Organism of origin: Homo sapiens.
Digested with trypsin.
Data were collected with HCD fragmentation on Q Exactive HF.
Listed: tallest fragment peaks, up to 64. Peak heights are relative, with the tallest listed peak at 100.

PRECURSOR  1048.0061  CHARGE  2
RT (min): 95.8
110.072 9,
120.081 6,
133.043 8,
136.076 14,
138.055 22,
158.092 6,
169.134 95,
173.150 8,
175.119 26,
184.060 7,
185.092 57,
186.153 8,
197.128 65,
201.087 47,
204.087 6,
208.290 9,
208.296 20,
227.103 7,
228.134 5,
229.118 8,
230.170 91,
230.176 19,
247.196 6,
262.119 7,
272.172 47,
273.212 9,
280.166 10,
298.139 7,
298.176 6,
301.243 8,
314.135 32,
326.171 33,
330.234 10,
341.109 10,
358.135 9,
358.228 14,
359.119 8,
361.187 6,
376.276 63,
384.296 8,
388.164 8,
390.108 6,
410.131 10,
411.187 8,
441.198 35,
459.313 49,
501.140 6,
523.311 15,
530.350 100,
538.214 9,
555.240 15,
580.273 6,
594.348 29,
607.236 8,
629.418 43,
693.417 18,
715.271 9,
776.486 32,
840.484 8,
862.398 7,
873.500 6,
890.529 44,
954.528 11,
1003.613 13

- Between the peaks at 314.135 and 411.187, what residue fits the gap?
  Delta = 97.052; match: proline (P) (residue mass 97.053).

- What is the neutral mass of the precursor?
  2093.998 Da, where the mass equals 2 times (m/z − 1.00728).

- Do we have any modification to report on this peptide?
  Yes. What should be reported: acetylation on the N-terminus, carbamidomethylation on C9, oxidation on M15 and a TMT 6/10/11-plex tag on K16.

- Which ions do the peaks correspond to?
  120.08 imm(F), 133.04 imm(C(cam)), 185.09 b2, 230.17 whole tag, 314.14 b3, 376.28 y1, 411.19 b4, 459.31 y2-CH4SO, 523.31 y2, 530.35 y3-CH4SO, 594.35 y3, 629.42 y4-CH4SO, 693.42 y4, 776.49 y5-CH4SO, 840.48 y5, 890.53 y6-CH4SO, 954.53 y6, 1003.61 y7-CH4SO

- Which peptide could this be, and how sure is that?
  1) [+42.0106]-AAEPVEDNC[+57.0215]INFVAM[+15.9949]K[+229.1629] [99%]

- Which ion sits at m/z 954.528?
  m/z 954.528 is assigned as y6, that is, the last 6 residues (NFVAMK), charge 1+.